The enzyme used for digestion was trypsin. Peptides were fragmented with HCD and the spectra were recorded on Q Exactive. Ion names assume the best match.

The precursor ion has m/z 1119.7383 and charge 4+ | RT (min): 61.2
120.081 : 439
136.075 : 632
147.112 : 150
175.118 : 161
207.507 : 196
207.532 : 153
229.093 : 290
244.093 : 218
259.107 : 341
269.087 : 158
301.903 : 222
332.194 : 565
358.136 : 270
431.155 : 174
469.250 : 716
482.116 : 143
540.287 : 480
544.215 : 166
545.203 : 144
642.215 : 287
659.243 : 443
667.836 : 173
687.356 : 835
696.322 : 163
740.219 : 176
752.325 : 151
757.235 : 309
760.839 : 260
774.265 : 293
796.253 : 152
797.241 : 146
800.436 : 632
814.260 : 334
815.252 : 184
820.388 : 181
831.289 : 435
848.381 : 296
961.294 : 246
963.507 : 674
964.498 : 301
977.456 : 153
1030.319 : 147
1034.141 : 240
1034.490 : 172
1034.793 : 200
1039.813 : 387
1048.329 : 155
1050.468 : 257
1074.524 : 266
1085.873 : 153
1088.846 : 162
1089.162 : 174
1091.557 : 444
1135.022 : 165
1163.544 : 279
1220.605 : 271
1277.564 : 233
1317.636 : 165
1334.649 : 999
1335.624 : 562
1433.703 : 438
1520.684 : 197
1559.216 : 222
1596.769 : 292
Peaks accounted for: 147.112 y1; 332.194 y4; 469.250 y5; 540.287 y6; 687.356 y7; 800.436 y8; 963.507 y9; 1091.557 y10; 1220.605 y11; 1334.649 y12; 667.836 y12 2+; 1433.703 y13; 1596.769 y14; 977.456 y17 2+; 1135.022 y20 2+; 1074.524 y10-NH3; 1317.636 y12-NH3; 259.107 b2-NH3; 431.155 b4-NH3; 544.215 b5-H2O; 545.203 b5-NH3; 659.243 b6-NH3; 774.265 b7-NH3; 831.289 b8-NH3; 229.093 int(NN); 244.093 int(NE); 358.136 int(NNE); 120.081 immonium F; 136.075 immonium Y
Candidate: QFGDNNDGMSFFPIDDNHGVMAINNEYVNEQYLFAHGGAK 0.90
Chemical formula: C197H279N53O64S2; Calculated mass: 4474.9648 Da; Intensity explained: 59%; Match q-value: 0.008; Precursor neutral mass: 4474.924 Da; Residues whose order the peaks leave open: Q1-V20, M21-I23, N24-E26, G37-A39